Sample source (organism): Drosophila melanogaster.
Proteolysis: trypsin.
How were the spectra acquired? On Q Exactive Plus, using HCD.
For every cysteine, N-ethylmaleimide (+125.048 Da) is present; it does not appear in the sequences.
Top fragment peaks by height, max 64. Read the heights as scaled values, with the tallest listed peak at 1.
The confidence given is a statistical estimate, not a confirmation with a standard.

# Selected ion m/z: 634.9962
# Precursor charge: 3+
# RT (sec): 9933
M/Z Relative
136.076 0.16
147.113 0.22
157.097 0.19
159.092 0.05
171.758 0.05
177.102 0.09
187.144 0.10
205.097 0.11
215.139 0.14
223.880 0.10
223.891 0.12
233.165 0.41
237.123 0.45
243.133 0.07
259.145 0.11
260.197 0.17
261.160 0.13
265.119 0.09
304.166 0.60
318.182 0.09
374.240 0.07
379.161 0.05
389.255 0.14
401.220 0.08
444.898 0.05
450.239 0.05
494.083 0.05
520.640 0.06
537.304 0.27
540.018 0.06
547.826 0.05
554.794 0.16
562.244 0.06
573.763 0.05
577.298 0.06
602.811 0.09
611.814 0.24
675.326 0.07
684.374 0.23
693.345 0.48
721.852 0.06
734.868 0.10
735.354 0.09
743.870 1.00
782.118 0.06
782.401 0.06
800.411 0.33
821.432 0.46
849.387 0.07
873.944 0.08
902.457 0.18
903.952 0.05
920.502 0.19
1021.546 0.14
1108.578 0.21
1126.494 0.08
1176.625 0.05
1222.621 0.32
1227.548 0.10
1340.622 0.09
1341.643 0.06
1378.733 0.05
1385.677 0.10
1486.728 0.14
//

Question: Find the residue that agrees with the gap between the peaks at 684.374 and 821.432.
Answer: The spacing comes out at 137.058. That corresponds to histidine (H), residue mass 137.059.

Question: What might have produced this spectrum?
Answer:
* VGFITYNSTVHFYNIK, high, 99%

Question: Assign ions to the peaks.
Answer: y_12^2 = 743.87, b_3 = 304.17, y_11^2 = 693.35, y_6 = 821.43, int TY-28 = 237.12, int FI-28 = 233.17, y_13^2 = 800.41, y_10 = 1222.62, y_4 = 537.30, y_10^2 = 611.81, y_5 = 684.37, y_1 = 147.11, y_9 = 1108.58, y_7 = 920.50, b_2 = 157.10, y_15^2 = 902.46, y_2 = 260.20, y_9^2 = 554.79, Imm-Y = 136.08, int IT = 215.14, y_12 = 1486.73, y_8 = 1021.55, int FI = 261.16, int GF = 205.10, y_12-18^2 = 734.87, y_11 = 1385.68, int IT-28 = 187.14, y_10-18^2 = 602.81, int TY = 265.12, int GFI = 318.18, y_12-17^2 = 735.35, int GF-28 = 177.10, y_14^2 = 873.94, b_12-17^2 = 675.33, y_3 = 374.24, int HFYN = 562.24, int TYN = 379.16

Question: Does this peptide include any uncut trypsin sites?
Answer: The peptide contains none.

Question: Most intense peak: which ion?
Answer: m/z 743.870 represents y_12^2, namely the last 12 residues (TYNSTVHFYNIK), charge 2+.

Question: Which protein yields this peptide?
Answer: Secretory 24CD, isoform C (Sec24CD, M9PC99), residues 647 to 662.

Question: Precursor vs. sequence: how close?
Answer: The deviation from the calculated m/z of 634.9965 is -0.4 ppm.